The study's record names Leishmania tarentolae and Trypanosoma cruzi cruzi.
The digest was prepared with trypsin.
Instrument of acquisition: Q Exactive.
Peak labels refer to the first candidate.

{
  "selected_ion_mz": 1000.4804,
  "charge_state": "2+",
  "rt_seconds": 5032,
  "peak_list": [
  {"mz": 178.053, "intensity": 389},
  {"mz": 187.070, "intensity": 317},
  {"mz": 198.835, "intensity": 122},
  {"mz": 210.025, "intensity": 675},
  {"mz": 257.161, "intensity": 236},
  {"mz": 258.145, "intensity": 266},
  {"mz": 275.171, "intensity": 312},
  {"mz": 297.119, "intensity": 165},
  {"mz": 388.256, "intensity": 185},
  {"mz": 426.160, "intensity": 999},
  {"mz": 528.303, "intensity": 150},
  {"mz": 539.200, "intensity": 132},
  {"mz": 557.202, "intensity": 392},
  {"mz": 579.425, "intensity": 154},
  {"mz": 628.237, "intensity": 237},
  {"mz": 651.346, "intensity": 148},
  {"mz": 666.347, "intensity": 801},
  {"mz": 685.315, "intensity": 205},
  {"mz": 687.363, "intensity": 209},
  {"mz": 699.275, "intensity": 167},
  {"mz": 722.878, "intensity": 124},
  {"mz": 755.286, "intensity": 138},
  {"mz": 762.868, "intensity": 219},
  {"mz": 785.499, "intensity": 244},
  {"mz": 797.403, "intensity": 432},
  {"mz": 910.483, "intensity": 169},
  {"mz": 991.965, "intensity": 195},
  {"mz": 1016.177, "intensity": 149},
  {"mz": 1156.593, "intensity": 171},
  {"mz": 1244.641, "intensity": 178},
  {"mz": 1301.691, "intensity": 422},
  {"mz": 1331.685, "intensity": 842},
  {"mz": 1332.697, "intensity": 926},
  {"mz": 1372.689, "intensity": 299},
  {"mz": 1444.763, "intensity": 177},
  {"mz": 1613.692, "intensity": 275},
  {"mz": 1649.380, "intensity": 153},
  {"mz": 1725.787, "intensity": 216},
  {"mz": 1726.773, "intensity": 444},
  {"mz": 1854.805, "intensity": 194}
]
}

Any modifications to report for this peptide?
Yes. To report: cyclisation to pyroglutamate on the N-terminus.

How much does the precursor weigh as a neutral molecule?
By the relation M = (m/z − 1.00728) × 2, M is 1998.946 Da.

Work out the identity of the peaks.
275.17	y2 +QK
388.26	y3 +L
785.50	y6 +RQI
1244.64	y10
1301.69	y11 +G
651.35	y11++
297.12	b4
426.16	b5 +E
557.20	b6 +M
628.24	b7 +A
699.28	b8 +A
1725.79	b17
257.16	y2-H2O
258.15	y2-NH3
539.20	b6-H2O
991.97	prec-NH3++

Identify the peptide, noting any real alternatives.
  [Gln->pyro-Glu]-QGAGEMAAGNETDRQILQK	confident, 99%